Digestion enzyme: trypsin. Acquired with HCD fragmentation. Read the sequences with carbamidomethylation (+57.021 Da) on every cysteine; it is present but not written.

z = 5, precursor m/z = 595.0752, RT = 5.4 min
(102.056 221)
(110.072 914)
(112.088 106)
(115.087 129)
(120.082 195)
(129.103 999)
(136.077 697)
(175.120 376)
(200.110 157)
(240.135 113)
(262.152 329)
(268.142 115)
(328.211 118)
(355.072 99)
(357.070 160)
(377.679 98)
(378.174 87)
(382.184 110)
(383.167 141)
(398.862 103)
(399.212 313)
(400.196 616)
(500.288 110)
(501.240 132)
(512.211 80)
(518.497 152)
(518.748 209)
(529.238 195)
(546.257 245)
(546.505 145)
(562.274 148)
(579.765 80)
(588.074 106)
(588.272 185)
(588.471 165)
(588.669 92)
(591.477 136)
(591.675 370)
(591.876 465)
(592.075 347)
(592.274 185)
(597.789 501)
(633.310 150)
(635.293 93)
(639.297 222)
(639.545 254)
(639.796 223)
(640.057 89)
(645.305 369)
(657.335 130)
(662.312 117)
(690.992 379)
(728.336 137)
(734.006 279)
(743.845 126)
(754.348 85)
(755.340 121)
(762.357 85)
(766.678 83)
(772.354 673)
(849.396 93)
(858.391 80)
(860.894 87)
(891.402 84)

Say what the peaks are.
102.056,immonium E
110.072,immonium H
112.088,immonium R-NH3
120.082,immonium F
136.077,immonium Y
175.120,y1
200.110,y3++
262.152,y2
268.142,b2-NH3
377.679,b6-H2O++
378.174,b6-NH3++
382.184,b3-H2O
383.167,b3-NH3
398.862,y9+++
399.212,y3
400.196,b3
501.240,a4
512.211,b4-NH3
529.238,b4
562.274,y4
591.477,precursor-H2O^5
591.675,precursor-NH3^5
591.876,precursor-NH3^5 13C
592.075,precursor-NH3^5 13C2
592.274,precursor-NH3^5 13C3
597.789,y9++
633.310,y5
645.305,y15+++
657.335,b5
662.312,y10++
690.992,y16+++
734.006,y17+++
743.845,y11++
754.348,b6-H2O
755.340,b6-NH3
762.357,y6
858.391,b20+++
860.894,y13++
891.402,y7

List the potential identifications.
QRDEKDEHGRAYYEFREEAYHSR
Assignment confidence: secure, 99%

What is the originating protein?
Heterogeneous nuclear ribonucleoprotein U-like protein 2 (HNRNPUL2, Q1KMD3), residues 203 to 225.